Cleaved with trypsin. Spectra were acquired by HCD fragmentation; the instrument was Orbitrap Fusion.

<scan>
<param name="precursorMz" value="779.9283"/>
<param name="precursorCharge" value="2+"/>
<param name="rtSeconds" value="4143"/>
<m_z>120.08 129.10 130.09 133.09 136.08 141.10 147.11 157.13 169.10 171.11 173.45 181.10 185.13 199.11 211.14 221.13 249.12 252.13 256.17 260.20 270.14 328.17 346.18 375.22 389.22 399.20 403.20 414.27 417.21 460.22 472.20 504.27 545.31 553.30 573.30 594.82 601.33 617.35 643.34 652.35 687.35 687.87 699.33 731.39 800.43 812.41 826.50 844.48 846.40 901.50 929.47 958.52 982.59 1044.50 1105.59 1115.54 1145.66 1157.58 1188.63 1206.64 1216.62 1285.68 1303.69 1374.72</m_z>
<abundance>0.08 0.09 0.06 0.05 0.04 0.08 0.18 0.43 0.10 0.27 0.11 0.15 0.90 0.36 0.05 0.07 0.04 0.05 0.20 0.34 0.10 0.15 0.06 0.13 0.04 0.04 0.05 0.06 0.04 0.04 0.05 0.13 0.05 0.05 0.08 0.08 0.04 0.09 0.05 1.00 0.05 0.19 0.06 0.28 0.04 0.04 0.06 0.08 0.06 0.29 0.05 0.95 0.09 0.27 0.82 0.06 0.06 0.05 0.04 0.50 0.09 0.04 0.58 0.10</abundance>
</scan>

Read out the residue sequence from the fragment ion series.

Precursor m/z = 779.9283, charge = 2+, neutral mass = 1557.842 Da.

Series: y; read from: C-terminus; start: water plus a proton (19.018):
y1 147.11: +128.09 = K
y2 260.20: +113.09 = L/I
y3 375.22: +115.02 = D
y4 504.27: +129.05 = E
y5 617.35: +113.08 = L/I
y6 731.39: +114.04 = N
y7 844.48: +113.09 = L/I
y8 901.50: +57.02 = G
y9 958.52: +57.02 = G
y10 1105.59: +147.07 = F
y11 1206.64: +101.05 = T
y12 1303.69: +97.05 = P
y13 1374.72: +71.03 = A
Beyond the last y ion, up to the whole peptide (MH+): 184.13 = maybe A + L/I; order not shown

Beginning at a proton (1.007), read the b ions from the N-terminus:
b2 185.13: +184.12 = maybe A + L/I; order not shown
b3 256.17: +71.04 = A
b(n) 601.33: +345.16 = an unresolved gap

These steps get as far as (184.12 Da)APTFGGLNLEDLK, leaving the gaps open. L is written for L/I.

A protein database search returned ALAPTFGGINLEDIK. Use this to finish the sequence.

The gap of 184.12 is AL, calculated 184.121.
Calculated mass 1557.840 Da; observed 1557.842 Da.

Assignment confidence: high
Fragment matches: {"imm F": 120.08, "y1-H2O": 129.10, "y1-NH3": 130.09, "internal AP-CO": 141.10, "y1": 147.11, "a2": 157.13, "internal AP": 169.10, "internal GI": 171.11, "internal PT-H2O": 181.10, "b2": 185.13, "internal PT": 199.11, "internal TF-CO": 221.13, "internal TF": 249.12, "internal APT-H2O": 252.13, "b3": 256.17, "y2": 260.20, "internal APT": 270.14, "internal PTF-H2O": 328.17, "internal PTF": 346.18, "y3": 375.22, "internal PTFG": 403.20, "internal APTF": 417.21, "internal PTFGG": 460.22, "internal NLED": 472.20, "y4": 504.27, "y10++": 553.30, "internal PTFGGI": 573.30, "y11-H2O++": 594.82, "b6": 601.33, "y5": 617.35, "y12-H2O++": 643.34, "y12++": 652.35, "y13++": 687.87, "y6": 731.39, "y7": 844.48, "y8": 901.50, "y9": 958.52, "y10": 1105.59, "y11-H2O": 1188.63, "y11": 1206.64, "y12-H2O": 1285.68, "y12": 1303.69, "y13": 1374.72}